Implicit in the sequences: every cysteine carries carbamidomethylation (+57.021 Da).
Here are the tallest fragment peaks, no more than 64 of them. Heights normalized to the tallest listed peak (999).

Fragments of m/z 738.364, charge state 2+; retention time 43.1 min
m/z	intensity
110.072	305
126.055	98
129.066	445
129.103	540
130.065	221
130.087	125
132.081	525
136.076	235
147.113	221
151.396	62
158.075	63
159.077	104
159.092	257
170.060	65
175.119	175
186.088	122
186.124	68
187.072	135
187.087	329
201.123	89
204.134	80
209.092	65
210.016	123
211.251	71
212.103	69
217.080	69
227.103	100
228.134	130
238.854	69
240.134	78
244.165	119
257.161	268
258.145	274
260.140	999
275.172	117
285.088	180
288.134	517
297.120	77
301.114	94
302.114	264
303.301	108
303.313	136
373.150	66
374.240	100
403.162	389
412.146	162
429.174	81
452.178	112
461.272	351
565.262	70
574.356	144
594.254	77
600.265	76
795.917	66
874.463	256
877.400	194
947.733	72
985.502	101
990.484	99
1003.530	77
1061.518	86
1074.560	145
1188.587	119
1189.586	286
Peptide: TWDAQGQDISVQK
Reliability: 99%
Modifications: none | Formula: C63H98N18O23 | Theoretical neutral mass: 1474.7052 Da | Backbone bonds with an ion: 8 of 12 | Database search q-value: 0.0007 | Source protein: Coiled-coil domain-containing protein 187 (Ccdc187, Q8C5V8) | Species: Mus musculus | Neutral mass: 1474.713 Da | Residues whose order the peaks leave open: T1-W2, A4-Q5, G6-D8
Peak annotations:
* 147.113 = y1
* 275.172 = y2
* 374.240 = y3
* 461.272 = y4
* 574.356 = y5
* 874.463 = y8
* 1188.587 = y11
* 288.134 = b2
* 403.162 = b3
* 129.103 = y1-H2O
* 130.087 = y1-NH3
* 257.161 = y2-H2O
* 258.145 = y2-NH3
* 985.502 = y9-NH3
* 260.140 = a2
* 301.114 = int(GQD)
* 373.150 = int(WDA)
* 429.174 = int(QGQD)
* 159.092 = imm(W)

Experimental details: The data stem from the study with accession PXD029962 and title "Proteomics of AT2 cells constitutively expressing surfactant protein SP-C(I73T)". organism=Mus musculus. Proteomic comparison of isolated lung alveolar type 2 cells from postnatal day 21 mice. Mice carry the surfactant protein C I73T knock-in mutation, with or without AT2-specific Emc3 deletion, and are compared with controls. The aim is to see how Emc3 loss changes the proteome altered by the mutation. Recorded for this sample: strain: C57BL/6J; material: isolated lung alveolar type 2 cells; genotype: wild type (WT/CreERT). Protein cleavage by trypsin. MS/MS on Q Exactive HF, fragmentation by HCD.